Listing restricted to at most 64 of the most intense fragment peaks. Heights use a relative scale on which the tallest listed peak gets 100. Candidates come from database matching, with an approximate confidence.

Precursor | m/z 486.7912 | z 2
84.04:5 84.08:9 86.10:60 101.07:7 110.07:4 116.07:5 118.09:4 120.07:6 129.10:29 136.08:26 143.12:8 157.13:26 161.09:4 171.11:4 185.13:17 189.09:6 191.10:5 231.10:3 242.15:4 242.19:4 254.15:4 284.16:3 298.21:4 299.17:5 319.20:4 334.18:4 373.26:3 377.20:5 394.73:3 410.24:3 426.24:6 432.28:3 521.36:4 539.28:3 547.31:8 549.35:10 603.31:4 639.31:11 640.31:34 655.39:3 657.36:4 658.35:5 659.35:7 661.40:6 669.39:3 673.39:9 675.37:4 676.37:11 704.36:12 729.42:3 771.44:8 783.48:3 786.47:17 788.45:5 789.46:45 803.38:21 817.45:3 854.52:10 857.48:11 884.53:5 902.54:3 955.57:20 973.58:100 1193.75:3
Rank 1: ALIQGLKET [secure, 99%]
PTMs: none; Bonds covered: 5 of 8; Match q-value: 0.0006; From protein: Nucleolar protein 6 (NOL6, Q9H6R4); Residues: 643-651; Stretches of unproven order: A1-L2, G5-L6, K7-E8
Explained peaks: 84.04 = imm E-18, 84.08 = imm K-17, 86.10 = imm L/I, 101.07 = imm Q, 120.07 = y1, 157.13 = a2, 185.13 = b2, 231.10 = y2-18, 298.21 = b3, 299.17 = int. IQG, 377.20 = y3, 394.73 = y7^2, 547.31 = y5, 657.36 = y6-18, 675.37 = y6, 788.45 = y7

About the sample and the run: The sample analysed here came from Homo sapiens. The sample: run type: fraction series; strain: SK-N-MC expressing HLA-A*02:01; material: cells; health: Ewing sarcoma; treatment: untreated; extract: HLA class I peptides (bb7.2 immunoprecipitation); fraction: 7. Undigested sample; no protease applied. Acquisition instrument: Orbitrap Fusion.